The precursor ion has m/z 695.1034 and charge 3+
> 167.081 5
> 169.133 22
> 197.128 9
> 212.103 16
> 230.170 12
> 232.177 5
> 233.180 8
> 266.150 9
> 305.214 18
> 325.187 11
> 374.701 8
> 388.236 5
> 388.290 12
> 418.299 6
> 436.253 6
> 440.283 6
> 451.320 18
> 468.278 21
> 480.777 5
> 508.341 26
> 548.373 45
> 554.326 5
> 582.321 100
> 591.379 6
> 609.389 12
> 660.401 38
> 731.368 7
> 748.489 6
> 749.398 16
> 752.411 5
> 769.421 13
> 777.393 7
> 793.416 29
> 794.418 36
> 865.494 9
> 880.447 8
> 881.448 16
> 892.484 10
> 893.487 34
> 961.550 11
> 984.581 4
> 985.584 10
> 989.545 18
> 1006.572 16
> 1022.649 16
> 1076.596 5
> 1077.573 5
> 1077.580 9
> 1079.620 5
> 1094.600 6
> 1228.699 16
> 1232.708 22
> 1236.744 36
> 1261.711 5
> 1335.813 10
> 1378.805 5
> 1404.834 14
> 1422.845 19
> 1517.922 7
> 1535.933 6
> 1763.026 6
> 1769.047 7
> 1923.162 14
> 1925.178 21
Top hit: [+304.2071]-IK[+304.2071]GDVDVSLPK[+304.2071]
Assignment confidence: 0.99
Theoretical neutral mass: 2082.2870 Da; Precursor mass error: +0.6 ppm; Intensity explained: 22%; Cleavages seen: 7 of 10; Observed mass: 2082.288 Da; Order taken from the database: K2-D4, V5-D6
Ions assigned: [(451.320, "y1"), (548.373, "y2"), (748.489, "y4"), (418.299, "b1"), (1022.649, "b4"), (1236.744, "b6"), (1335.813, "b7"), (1422.845, "b8"), (1535.933, "b9"), (1404.834, "b8-H2O"), (1517.922, "b9-H2O"), (305.214, "tag ion")]

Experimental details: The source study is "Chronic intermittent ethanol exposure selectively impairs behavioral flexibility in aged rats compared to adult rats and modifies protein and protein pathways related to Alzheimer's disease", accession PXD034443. Source species: Rattus norvegicus. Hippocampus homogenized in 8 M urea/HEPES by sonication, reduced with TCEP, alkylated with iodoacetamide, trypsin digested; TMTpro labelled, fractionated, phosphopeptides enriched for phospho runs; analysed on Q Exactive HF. Sample details: material: hippocampus; time: aged (70 weeks old at start); tmt mix: ethanol gavage and water gavage rats; fraction: 11. Digest: trypsin. The mass spectrometer was Q Exactive HF.